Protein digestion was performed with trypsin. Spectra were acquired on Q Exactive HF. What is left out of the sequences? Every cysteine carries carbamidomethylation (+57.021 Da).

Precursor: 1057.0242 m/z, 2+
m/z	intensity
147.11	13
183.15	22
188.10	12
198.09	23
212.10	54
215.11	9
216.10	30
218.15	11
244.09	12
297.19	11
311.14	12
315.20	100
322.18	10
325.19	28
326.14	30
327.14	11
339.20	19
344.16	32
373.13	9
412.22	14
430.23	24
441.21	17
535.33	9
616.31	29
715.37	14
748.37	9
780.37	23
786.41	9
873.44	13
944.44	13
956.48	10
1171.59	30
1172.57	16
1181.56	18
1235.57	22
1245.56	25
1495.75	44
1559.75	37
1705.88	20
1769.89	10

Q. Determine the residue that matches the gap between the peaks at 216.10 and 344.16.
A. Subtraction gives 128.06, which matches the residue mass of glutamine (Q) (128.06).

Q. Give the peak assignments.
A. 147.11 is y1, 188.10 is a2, 198.09 is b2-H2O, 212.10 is internal PN, 216.10 is b2, 218.15 is y2, 297.19 is y3-H2O, 315.20 is y3, 325.19 is internal LPN, 326.14 is b3-H2O, 339.20 is internal QPL, 344.16 is b3, 412.22 is y4-H2O, 430.23 is y4, 441.21 is b4, 616.31 is y5, 715.37 is y6, 748.37 is b7-NH3, 780.37 is y14++, 786.41 is y7, 873.44 is y8, 956.48 is y9-CH4SO, 1235.57 is y11, 1495.75 is y14-CH4SO, 1559.75 is y14, 1705.88 is y16-CH4SO, 1769.89 is y16

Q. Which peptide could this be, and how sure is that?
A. NTQPLPNISQM[+15.9949]SAVWDPAK, 99%

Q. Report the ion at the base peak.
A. The peak at m/z 315.20 belongs to y3, i.e. the last 3 residues (PAK), charge 1+.

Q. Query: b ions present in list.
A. b2, b3 and b4.